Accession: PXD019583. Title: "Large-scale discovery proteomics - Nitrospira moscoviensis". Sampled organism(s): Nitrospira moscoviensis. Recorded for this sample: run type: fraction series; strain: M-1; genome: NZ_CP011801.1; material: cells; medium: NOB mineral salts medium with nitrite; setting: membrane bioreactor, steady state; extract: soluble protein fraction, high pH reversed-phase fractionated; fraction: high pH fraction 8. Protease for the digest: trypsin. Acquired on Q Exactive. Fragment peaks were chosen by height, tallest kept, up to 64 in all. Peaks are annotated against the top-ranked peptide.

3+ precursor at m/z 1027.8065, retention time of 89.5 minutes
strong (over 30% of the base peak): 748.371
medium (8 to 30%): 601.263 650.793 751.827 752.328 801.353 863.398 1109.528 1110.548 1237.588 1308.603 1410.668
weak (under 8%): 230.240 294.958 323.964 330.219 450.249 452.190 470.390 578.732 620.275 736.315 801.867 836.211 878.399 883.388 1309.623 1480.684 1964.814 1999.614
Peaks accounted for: 450.249 -> y3 | 601.263 -> b11^2 | 650.793 -> b12^2 | 736.315 -> b7 | 748.371 -> y6 | 751.827 -> b14^2 | 752.328 -> b14^2 isotope | 801.353 -> b15^2 | 863.398 -> y7 | 878.399 -> b17-H2O^2 | 883.388 -> b8 | 1109.528 -> y9 | 1237.588 -> y11
Plausible peptides:
1. GHFGEHAFGFNVSDVATAGAFVDPSNQFR - fairly high
Modified residues: none
Molecular formula: C139H193N39O42
Calculated mass: 3080.4165 Da
Mass error: -6.1 ppm
Cleavages seen: 11 of 28
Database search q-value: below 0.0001
Protein: PorV/PorQ family protein (NITMOv2_2288, A0A0K2GCV8)
Taxon: Nitrospira moscoviensis